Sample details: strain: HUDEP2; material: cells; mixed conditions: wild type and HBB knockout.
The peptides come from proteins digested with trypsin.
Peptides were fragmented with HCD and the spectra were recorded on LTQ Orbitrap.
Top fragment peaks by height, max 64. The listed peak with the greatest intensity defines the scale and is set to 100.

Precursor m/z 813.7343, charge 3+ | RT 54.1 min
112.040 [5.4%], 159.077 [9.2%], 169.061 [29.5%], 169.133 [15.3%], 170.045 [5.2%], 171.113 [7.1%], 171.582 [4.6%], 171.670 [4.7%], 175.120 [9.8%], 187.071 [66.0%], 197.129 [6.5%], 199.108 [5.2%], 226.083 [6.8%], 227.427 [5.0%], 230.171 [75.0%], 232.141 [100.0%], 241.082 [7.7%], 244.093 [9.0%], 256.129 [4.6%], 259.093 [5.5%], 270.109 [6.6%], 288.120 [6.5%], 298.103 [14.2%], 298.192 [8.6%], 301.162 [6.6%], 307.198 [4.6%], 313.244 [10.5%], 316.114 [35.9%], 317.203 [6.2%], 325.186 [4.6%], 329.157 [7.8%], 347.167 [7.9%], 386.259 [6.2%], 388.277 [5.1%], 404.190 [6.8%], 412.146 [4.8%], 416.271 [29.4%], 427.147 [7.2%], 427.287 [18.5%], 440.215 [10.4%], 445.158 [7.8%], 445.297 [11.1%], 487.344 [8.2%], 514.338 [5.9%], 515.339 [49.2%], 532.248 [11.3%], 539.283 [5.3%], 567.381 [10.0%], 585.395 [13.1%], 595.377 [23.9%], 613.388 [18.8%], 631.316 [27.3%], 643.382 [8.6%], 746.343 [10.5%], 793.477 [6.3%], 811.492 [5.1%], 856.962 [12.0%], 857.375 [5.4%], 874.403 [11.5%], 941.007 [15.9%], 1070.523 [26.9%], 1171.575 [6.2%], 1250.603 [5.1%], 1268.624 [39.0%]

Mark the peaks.
y1 +R 175.120, y2 +G 232.141, y3 +D 347.167, y4 +G 404.190, y5 +Q 532.248, y6 +V 631.316, y7 +D 746.343, y8 +Q 874.403, y10 +PV 1070.523, y14^2 856.962, y16^2 +PA 941.007, b2 +(ac)-SG 187.071, b3 +E 316.114, b4 +E 445.158, b9 1171.575, b10 +P 1268.624, y3-H2O 329.157, y8-NH3 857.375, b2-H2O 169.061, b3-H2O 298.103, b4-H2O 427.147, a2 159.077, a3 288.120, internal-PV-CO 169.133, internal-PT-CO 171.113, internal-PV 197.129, internal-PT 199.108, internal-EN-H2O 226.083, internal-EE-H2O 241.082, internal-EN 244.093, internal-PAS 256.129, internal-EE 259.093, internal-PVQ 325.186, internal-SK(tmt)-H2O 427.287, internal-PVQD 440.215, internal-SK(tmt) 445.297, internal-PVQDV 539.283, internal-PASK(tmt) 613.388, internal-PASK(tmt)PT 811.492, intact tag 230.171

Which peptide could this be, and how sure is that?
(ac)-SGEENPASK(tmt)PTPVQDVQGDGR
Confidence: very strong